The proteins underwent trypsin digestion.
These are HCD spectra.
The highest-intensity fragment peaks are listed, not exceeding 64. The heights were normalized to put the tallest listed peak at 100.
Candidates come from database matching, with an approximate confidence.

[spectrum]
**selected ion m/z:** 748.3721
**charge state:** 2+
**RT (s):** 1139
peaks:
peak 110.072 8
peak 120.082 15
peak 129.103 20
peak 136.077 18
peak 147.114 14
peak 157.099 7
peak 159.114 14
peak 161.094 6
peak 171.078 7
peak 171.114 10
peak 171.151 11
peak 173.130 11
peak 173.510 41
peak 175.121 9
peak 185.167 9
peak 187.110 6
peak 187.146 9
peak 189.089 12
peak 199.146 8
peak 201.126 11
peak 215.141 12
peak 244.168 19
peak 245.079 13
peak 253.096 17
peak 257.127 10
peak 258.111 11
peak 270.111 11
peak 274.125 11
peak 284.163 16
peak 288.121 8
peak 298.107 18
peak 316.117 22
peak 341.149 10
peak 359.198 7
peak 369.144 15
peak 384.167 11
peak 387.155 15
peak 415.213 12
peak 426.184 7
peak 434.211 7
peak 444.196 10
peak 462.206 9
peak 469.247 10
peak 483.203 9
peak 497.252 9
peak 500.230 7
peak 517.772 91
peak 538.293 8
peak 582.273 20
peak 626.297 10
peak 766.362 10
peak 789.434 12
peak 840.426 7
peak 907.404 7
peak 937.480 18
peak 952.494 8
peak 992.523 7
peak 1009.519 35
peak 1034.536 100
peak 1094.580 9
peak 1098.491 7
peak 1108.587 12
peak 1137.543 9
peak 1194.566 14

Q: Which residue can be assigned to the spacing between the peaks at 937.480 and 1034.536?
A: Peak-to-peak difference 97.056; matches proline (P), residue mass 97.053.

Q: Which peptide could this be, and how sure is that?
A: STLGCPPTIEIGGGGH
Posterior probability: 99%

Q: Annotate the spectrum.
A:
  1034.54 y(11)
  517.77 y(11)(2+)
  937.48 y(10)
  284.16 b(3)-18
  1194.57 y(13)
  189.09 b(2)
  274.13 LGC internal
  384.17 y(5)
  469.25 y(10)(2+)
  444.20 b(5)-18
  626.30 y(7)
  497.25 y(6)
  1137.54 y(12)
  1094.58 b(11)-18
  462.21 b(5)
  538.29 PPTIE internal
  110.07 imm(H)
  840.43 y(9)
  171.08 b(2)-18
  434.21 a(5)
  359.20 b(4)
  161.09 a(2)